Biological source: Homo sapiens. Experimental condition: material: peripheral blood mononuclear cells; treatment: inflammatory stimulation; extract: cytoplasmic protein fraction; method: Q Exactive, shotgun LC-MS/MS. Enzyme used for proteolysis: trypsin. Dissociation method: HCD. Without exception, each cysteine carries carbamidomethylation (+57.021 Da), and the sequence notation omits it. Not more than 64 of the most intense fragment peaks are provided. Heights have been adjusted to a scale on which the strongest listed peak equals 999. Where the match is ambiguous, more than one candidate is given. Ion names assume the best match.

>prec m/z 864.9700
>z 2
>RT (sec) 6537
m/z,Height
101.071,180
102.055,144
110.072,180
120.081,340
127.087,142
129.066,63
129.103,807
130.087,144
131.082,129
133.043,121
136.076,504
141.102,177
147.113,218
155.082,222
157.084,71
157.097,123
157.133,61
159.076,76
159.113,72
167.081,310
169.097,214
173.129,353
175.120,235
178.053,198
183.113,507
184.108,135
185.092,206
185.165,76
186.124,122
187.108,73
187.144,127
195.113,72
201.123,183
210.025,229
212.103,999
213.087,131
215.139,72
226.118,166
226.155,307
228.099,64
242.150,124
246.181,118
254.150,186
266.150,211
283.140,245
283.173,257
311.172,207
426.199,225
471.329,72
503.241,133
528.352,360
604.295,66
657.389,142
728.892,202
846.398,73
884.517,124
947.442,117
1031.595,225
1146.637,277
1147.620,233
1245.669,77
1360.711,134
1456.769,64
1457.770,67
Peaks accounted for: y1-H2O (129.103) | b2-H2O (183.113) | y5 (528.352) | a2 (173.129) | imm F (120.081) | y10 (1146.637) | internal APN (283.140) | y9 (1031.595) | internal PNVD (426.199) | y1 (147.113) | internal PNV (311.172) | y13²⁺ (728.892) | b3-H2O (254.150) | b2 (201.123) | y1-NH3 (130.087) | imm E (102.055) | y6 (657.389) | y8 (884.517) | y2 (246.181) | y11 (1245.669) | y4 (471.329) | y13 13C (1457.770) | y13 (1456.769)
Proposed peptide: ISAPNVDFNLEGPKVK as its M+1 isotope
Confidence in the match: good
Close rivals: -
Chemical formula: C78H126N20O24 | Matched intensity: 42% | Bond coverage: 11 of 15 | Source protein: Neuroblast differentiation-associated protein AHNAK (AHNAK, Q09666) | Neutral mass: 1727.925 Da (M+1 peak) | Order not fixed by the main ion series: I1-S2, P4-N5, N9-L10, P13-K14